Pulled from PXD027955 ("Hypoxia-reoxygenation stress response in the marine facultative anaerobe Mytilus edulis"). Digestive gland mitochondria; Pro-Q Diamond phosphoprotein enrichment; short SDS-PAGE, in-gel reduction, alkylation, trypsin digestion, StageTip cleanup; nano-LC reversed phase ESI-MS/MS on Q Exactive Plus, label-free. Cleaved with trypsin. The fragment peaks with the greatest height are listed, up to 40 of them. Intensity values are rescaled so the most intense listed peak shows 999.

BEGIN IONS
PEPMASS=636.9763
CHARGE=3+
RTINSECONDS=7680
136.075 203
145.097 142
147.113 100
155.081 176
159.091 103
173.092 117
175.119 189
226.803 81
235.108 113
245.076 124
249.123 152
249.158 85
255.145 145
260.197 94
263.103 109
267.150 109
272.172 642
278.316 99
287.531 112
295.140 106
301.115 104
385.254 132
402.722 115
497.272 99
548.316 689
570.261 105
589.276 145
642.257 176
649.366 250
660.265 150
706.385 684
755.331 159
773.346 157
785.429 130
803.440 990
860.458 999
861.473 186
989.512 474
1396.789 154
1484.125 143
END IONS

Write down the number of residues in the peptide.
17 amino acid residues.

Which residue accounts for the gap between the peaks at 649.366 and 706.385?
The observed gap, 57.019, agrees with the residue mass of glycine (G), 57.021.

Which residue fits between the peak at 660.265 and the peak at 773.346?
gap=113.081; residue=leucine or isoleucine (L/I); residue mass=113.084

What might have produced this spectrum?
TAGDEWLFEGPGTYIPR
Confidence in the match: secure, 99%

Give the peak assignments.
136.075 is Imm-Y, 145.097 is a2, 155.081 is b2-H2O, 159.091 is Imm-W, 173.092 is b2, 175.119 is y1, 245.076 is int DE, 255.145 is y2-NH3, 272.172 is y2, 385.254 is y3, 548.316 is y4, 642.257 is b6-H2O, 649.366 is y5, 660.265 is b6, 706.385 is y6, 755.331 is b7-H2O, 773.346 is b7, 785.429 is y7-H2O, 803.440 is y7, 860.458 is y8, 989.512 is y9